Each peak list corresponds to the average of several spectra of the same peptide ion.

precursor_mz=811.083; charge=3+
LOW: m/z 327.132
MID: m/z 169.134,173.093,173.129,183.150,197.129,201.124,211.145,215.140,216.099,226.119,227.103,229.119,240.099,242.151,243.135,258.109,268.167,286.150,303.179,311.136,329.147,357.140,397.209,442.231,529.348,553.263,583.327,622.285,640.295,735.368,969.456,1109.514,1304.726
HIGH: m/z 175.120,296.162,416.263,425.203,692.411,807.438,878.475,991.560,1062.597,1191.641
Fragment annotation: 175.120 is y1, 303.179 is y2, 416.263 is y3, 529.348 is y4, 692.411 is y5, 807.438 is y6, 878.475 is y7, 991.560 is y8, 1062.597 is y9, 1191.641 is y10, 1304.726 is y11, 296.162 is b3, 425.203 is b4, 553.263 is b5, 640.295 is b6, 969.456 is b9, 286.150 is y2-NH3, 622.285 is b6-H2O, 735.368 is b7-H2O, 1109.514 is b11-H2O, 197.129 is a2, 268.167 is a3, 397.209 is a4, 173.129 is int(SL-CO), 201.124 is int(SL), 215.140 is int(LE-CO), 216.099 is int(QS), 229.119 is int(LD), 240.099 is int(EQ-H2O), 242.151 is int(IQ), 243.135 is int(LE), 258.109 is int(EQ), 311.136 is int(AEQ-H2O), 329.147 is int(AEQ), 442.231 is int(LAEQ)
Proposed sequence: Q[-17.0265]LAEQSLDTSALEALADYIIQR
P(correct): 0.99
PTMs: cyclisation to pyroglutamate on Q1
Molecular formula: C106H171N27O38
Calculated monoisotopic mass: 2430.2278 Da
Protein: Farnesyl diphosphate synthase (ispA, P22939)

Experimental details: Sample source (organism): Escherichia coli. The method of fragmentation was HCD.